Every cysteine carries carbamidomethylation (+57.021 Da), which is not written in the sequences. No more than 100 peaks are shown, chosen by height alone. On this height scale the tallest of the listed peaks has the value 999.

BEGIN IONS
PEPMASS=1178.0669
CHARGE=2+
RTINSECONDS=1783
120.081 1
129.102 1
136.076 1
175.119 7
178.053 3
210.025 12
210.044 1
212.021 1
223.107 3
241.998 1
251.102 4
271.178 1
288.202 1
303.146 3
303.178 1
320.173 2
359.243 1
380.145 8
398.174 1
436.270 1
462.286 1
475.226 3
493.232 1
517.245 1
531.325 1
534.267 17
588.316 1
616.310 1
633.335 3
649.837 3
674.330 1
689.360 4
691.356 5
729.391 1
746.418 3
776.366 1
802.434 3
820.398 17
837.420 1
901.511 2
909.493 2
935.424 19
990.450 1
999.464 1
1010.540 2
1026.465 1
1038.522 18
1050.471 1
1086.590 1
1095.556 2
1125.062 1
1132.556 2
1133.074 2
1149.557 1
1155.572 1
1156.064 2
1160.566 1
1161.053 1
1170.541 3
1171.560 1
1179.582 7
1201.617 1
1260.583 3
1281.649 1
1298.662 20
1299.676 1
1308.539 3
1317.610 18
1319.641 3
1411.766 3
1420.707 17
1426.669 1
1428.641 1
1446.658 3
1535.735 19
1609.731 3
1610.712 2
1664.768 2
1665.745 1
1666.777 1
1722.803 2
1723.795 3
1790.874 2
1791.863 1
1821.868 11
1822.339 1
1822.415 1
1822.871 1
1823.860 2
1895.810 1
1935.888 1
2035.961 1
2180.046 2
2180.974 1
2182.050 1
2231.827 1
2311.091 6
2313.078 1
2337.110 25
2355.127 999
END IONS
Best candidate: YRVDVLYEGPLDDECATAIR (60%)
Peak labels:
  175.119 y1 +R
  288.202 y2 +I
  359.243 y3 +A
  531.325 y5 +AT
  691.356 y6 +C
  820.398 y7 +E
  935.424 y8 +D
  1260.583 y11 +PLD
  1317.610 y12 +G
  1446.658 y13 +E
  1722.803 y15 +LY
  1821.868 y16 +V
  2035.961 y18 +VD
  320.173 b2 +YR
  534.267 b4 +VD
  633.335 b5 +V
  746.418 b6 +L
  1038.522 b8 +YE
  1095.556 b9 +G
  1420.707 b12 +PLD
  1535.735 b13 +D
  1664.768 b14 +E
  271.178 y2-NH3
  674.330 y6-NH3
  1428.641 y13-H2O
  303.146 b2-NH3
  517.245 b4-NH3
  616.310 b5-NH3
  729.391 b6-NH3
  2355.127 prec
  136.076 Y immonium
  1723.795 y15 13C
  1822.871 y16 13C

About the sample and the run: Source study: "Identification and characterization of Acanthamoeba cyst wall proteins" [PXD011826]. Sample source (organism): Acanthamoeba castellanii str. Neff. The sample: strain: Neff; material: purified mature cyst walls. Digested with trypsin.